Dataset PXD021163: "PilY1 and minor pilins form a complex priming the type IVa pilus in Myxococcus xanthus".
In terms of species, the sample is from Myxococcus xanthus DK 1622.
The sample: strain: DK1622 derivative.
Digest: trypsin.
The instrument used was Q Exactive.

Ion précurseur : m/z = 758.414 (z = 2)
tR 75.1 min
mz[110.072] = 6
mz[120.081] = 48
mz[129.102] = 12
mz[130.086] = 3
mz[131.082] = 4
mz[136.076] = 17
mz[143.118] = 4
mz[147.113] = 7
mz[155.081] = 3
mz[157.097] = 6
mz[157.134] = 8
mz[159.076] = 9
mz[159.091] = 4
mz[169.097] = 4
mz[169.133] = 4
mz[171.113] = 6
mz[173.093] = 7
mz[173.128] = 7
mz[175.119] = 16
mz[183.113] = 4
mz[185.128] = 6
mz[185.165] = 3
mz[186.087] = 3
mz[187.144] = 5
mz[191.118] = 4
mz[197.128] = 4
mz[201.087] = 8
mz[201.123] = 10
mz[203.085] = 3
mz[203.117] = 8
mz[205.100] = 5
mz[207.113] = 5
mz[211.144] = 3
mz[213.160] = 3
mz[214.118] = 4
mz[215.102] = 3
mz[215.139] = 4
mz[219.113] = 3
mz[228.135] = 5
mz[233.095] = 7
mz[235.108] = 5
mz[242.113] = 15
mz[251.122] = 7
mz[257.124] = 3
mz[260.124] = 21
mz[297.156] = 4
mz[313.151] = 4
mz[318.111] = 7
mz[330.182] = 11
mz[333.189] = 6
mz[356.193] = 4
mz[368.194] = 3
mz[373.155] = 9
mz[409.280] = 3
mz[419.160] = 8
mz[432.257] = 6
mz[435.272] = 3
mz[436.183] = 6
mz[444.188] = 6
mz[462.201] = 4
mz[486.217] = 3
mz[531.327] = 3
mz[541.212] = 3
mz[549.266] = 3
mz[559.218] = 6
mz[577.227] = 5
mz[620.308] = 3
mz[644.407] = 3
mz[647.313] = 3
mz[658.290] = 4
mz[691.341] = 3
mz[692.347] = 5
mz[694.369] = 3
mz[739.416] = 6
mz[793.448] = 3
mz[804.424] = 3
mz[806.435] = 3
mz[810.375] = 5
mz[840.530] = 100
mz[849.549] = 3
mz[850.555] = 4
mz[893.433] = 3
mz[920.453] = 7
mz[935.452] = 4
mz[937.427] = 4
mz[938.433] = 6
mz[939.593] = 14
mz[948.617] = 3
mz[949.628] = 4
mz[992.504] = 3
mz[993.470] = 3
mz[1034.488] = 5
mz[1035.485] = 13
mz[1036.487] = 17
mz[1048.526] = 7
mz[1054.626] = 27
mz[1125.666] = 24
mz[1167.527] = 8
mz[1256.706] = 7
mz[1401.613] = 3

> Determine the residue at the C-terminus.
Arginine (R)

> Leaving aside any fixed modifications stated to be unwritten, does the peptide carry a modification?
The answer is no.

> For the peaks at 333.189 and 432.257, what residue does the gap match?
The interval measures 99.068 and matches valine (V), residue mass 99.068.

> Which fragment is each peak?
a2 = 131.082; b2 = 159.076; y1 = 175.119; b3-18 = 242.113; b3 = 260.124; int MAD = 318.111; y3 = 333.189; b4-18 = 373.155; int VPVL = 409.280; int TMAD = 419.160; y4 = 432.257; b5-18 = 444.188; b5 = 462.201; y5 = 531.327; b6-18 = 559.218; b6 = 577.227; y6 = 644.407; b7-18 = 658.290; y8 = 840.530; y9 = 939.593; y10 = 1054.626; y11 = 1125.666; y12 = 1256.706

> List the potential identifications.
SATMADVPVLVVSAR
How sure: 99%

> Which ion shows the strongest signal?
m/z 840.530 is y8: the last 8 residues (PVLVVSAR), charge 1+.

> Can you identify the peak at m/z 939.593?
It is y9 at m/z 939.593: the last 9 residues (VPVLVVSAR), charge 1+.

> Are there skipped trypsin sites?
None present.

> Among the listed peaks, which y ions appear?
y1, y3, y4, y5, y6, y8, y9, y10, y11 and y12.